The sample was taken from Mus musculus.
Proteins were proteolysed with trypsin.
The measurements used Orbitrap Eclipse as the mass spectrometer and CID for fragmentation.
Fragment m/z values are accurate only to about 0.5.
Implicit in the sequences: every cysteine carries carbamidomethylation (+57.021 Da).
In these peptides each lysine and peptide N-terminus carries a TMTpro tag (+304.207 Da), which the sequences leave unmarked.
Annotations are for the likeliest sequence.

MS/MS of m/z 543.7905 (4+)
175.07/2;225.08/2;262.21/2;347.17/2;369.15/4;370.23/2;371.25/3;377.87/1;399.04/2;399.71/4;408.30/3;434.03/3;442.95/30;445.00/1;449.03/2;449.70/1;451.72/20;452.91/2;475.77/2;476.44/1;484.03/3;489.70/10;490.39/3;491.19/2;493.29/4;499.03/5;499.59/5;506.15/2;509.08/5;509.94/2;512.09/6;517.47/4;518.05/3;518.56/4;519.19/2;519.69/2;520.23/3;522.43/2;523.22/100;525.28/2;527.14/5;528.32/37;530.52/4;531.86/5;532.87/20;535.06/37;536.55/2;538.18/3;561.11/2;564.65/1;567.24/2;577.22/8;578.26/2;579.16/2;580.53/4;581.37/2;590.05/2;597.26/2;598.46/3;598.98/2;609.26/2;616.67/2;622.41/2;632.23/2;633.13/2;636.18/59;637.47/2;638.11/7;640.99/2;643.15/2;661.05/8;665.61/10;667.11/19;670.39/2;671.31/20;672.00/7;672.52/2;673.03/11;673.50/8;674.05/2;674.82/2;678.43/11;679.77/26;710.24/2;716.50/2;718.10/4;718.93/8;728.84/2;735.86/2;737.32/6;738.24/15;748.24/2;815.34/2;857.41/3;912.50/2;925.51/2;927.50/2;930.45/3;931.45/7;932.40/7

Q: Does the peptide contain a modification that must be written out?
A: No, none to report.

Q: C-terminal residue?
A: Arginine (R)

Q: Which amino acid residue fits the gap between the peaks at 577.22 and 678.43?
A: For a gap of 101.21, the match is threonine (T), with residue mass 101.05.

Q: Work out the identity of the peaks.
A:
* 175.07 = y1
* 347.17 = y3
* 577.22 = y5
* 678.43 = y6
* 815.34 = y7
* 408.30 = y7(2+)
* 451.72 = y8(2+)
* 737.32 = b1
* 523.22 = b3(2+)
* 636.18 = b5(2+)
* 679.77 = b6(2+)
* 532.87 = b8(3+)
* 442.95 = y8-H2O(2+)
* 578.26 = y5 isotope

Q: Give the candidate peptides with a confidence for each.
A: KCFPESHTTEATR (prob. 99%)

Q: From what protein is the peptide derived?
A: Bleomycin hydrolase (Blmh, Q8R016), residues 163 to 175.

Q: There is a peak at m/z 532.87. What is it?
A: It is b8(3+) at m/z 532.87: the first 8 residues (KCFPESHT), charge 3+.

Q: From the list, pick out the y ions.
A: y1, y3, y5, y6, y7 and y8.

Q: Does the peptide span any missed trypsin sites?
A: Yes: after K1 (1 in all).